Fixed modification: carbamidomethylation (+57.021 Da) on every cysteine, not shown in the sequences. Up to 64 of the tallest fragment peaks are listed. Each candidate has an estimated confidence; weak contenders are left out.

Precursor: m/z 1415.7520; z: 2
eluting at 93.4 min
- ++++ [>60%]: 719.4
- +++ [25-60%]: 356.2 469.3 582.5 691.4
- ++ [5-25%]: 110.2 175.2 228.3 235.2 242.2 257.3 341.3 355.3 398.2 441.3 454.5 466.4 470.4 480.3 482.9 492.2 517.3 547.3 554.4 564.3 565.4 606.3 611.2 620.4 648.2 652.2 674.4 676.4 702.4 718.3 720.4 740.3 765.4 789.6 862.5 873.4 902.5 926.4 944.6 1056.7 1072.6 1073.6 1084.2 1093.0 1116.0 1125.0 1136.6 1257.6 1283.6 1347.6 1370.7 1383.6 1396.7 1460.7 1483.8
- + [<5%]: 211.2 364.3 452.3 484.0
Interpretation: VQQLIHPGAEALLLPNPISVEMSAM[Oxidation]R
Confidence in the match: fair, 80%
Competing matches: VQQLIHPGAEALLLPNPISVEM[Oxidation]SAMR - speculative, 20%
Too few site-determining ions to place the modification firmly.
Neutral mass: 2829.489 Da
Interpreted peaks for the leading candidate: 719.4 b6, 469.3 b4, 582.5 b5, 691.4 a6, 356.2 b3, 1073.6 b10, 1347.6 y12, 228.3 b2, 175.2 y1, 1125.0 y21^2+, 611.2 y5, 110.2 H immonium, 1483.8 b14, 565.4 b5-NH3, 926.4 y8, 702.4 b6-NH3, 873.4 b8, 1257.6 b12, 1370.7 b13, 944.6 b9, 1116.0 y21-H2O^2+, 441.3 a4, 720.4 b6 M+1, 564.3 b5-H2O, 1136.6 y10, 1460.7 y13, 554.4 a5, 470.4 b4 M+1, 480.3 y4, 740.3 y6, 211.2 b2-NH3, 452.3 b4-NH3

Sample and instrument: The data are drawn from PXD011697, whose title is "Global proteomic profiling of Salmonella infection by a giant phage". organism=Salmonella phage SPN3US. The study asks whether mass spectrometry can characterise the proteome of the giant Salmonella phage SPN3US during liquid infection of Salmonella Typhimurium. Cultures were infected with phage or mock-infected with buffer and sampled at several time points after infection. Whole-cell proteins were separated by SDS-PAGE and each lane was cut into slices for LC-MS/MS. The sample: material: cells; medium: M9CA medium with glucose. The peptides result from digestion with trypsin. Measured on Orbitrap Fusion Lumos. Fragment tolerance: 0.5 m/z.